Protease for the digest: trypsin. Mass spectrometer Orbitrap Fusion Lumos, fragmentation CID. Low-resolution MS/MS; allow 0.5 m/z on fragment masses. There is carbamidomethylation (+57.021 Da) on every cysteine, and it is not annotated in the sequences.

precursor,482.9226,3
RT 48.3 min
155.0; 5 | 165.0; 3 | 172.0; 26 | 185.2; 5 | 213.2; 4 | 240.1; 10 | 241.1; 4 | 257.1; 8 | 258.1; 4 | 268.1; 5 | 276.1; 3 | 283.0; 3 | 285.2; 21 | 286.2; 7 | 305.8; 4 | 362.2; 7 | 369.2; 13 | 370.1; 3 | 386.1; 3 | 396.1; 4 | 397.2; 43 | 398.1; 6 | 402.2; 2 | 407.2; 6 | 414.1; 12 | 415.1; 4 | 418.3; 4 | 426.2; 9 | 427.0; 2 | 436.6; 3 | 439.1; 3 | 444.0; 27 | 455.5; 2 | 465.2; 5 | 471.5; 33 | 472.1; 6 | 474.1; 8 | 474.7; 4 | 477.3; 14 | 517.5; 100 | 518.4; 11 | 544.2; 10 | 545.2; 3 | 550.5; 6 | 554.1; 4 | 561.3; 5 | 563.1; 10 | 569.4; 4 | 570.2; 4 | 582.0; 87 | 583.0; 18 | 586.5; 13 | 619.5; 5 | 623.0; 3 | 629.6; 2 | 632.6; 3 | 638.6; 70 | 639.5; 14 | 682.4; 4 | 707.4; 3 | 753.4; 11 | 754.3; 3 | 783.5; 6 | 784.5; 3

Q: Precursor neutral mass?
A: From (m/z − 1.00728) × 3 we get 1445.746 Da.

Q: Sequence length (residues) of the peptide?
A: Length: 13 residues.

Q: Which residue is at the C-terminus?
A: R, arginine.

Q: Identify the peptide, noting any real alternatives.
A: GNLEFYLAHAGVR [almost certain, 99%]

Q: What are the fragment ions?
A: y4 402.2; y6(2+) 305.8; y8(2+) 444.0; y9(2+) 517.5; y10(2+) 582.0; y11(2+) 638.6; y11(3+) 426.2; b2 172.0; b3 285.2; b4 414.1; b5 561.3; b4-H2O 396.1; b4-NH3 397.2; b5-NH3 544.2; a3 or y2-NH3 257.1; parent-H2O(3+) 477.3; b4-NH3 isotope 398.1; b4 isotope 415.1; b5-NH3 isotope 545.2

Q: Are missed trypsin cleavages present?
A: No missed sites.

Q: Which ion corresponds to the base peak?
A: m/z: 517.5 | Ion: y9(2+) | Description: the last 9 residues (FYLAHAGVR), charge 2+

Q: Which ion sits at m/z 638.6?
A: The peak at m/z 638.6 is y11(2+): the last 11 residues (LEFYLAHAGVR), charge 2+.

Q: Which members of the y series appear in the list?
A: y4, y6, y8, y9, y10 and y11.